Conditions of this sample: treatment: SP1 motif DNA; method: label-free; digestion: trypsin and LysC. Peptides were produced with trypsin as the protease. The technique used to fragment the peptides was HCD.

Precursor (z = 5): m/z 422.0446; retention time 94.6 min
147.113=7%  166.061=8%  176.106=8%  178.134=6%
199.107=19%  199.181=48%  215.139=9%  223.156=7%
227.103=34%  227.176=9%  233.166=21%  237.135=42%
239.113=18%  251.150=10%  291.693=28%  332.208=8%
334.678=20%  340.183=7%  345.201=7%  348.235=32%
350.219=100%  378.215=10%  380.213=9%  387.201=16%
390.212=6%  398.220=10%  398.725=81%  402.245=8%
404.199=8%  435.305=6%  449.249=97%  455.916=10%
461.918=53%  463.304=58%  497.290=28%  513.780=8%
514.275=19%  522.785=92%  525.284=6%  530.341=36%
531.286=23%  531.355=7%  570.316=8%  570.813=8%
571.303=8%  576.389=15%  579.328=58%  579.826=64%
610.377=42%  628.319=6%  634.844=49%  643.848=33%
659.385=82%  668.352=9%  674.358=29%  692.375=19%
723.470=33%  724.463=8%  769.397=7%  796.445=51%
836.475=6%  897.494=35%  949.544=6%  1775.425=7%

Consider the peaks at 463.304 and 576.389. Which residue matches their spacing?
The observed gap, 113.085, agrees with the residue mass of leucine or isoleucine (L/I), 113.084.

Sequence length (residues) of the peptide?
The peptide is 17 residues long.

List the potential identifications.
LLVHLFPELFTHENLRK
Confidence: 99%

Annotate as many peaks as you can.
147.113 (y1), 199.107 (int PE-CO), 199.181 (a2), 223.156 (int HL-CO), 227.103 (int PE), 227.176 (b2), 237.135 (int VH), 239.113 (int TH), 251.150 (int HL), 350.219 (int LVH), 390.212 (y6-NH3^2), 398.220 (int HLF), 398.725 (y6^2), 449.249 (y7^2), 461.918 (y11^3), 463.304 (b4), 497.290 (int VHLF), 513.780 (y8-H2O^2), 514.275 (y8-NH3^2), 522.785 (y8^2), 530.341 (y4), 570.316 (y9-H2O^2), 570.813 (y9-NH3^2), 576.389 (b5), 579.328 (y9^2), 579.826 (y9^2+i), 634.844 (y10-H2O^2), 643.848 (y10^2), 659.385 (y5), 692.375 (y11^2), 796.445 (y6), 897.494 (y7)

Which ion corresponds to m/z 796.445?
The ion y6 accounts for m/z 796.445: the last 6 residues (HENLRK), charge 1+.

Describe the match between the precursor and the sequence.
Taking 422.0430 as the calculated m/z, the error equals +3.8 ppm.

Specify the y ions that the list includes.
y1, y4, y5, y6, y7, y8, y9, y10 and y11.

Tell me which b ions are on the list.
b2, b4 and b5.